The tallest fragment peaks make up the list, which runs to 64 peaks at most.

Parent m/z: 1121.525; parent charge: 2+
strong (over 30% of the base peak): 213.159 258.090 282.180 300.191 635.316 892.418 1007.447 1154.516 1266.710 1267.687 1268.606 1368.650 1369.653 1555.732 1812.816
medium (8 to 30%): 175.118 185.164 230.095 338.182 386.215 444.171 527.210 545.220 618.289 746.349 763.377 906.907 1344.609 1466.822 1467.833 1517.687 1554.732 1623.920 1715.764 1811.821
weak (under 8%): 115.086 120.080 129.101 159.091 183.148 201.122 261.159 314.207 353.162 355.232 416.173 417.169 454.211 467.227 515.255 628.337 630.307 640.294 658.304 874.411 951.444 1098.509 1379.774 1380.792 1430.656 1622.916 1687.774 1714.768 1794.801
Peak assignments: 120.080: imm. F, 159.091: imm. W, 175.118: y1, 185.164: a2, 213.159: b2, 230.095: int(PC[Carbamidomethyl]-CO), 258.090: int(PC[Carbamidomethyl]), 261.159: int(LF), 282.180: b3-H2O, 300.191: b3, 338.182: y2, 444.171: int(PC[Carbamidomethyl]W), 467.227: y3, 545.220: int(PC[Carbamidomethyl]WT), 618.289: y5-NH3, 635.316: y5, 658.304: int(PC[Carbamidomethyl]WTL), 746.349: y6-NH3, 763.377: y6, 874.411: b7, 892.418: y7, 1007.447: y8, 1154.516: y9, 1368.650: y11, 1369.653: y11 isotope, 1554.732: y12, 1687.774: b14-NH3, 1714.768: y13, 1794.801: y14-NH3, 1811.821: y14
Top hit: LVSMPC[Carbamidomethyl]WTLFDEQPAEYR
Reliability: 0.99
Molecular formula: C101H148N24O30S2
Intensity explained: 55%
Backbone bonds with an ion: 14 of 17
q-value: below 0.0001
Protein: Transketolase (TGME49_318310, S8F9G6)
Taxon: Toxoplasma gondii

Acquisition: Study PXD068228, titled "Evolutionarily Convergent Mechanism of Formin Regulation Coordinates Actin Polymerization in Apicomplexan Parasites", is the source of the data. The sample was obtained from Toxoplasma gondii ME49. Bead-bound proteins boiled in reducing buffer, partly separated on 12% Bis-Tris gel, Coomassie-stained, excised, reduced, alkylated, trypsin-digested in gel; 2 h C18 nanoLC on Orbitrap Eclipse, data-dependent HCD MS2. The protein sample was treated with trypsin for digestion. The instrument used was Orbitrap Eclipse.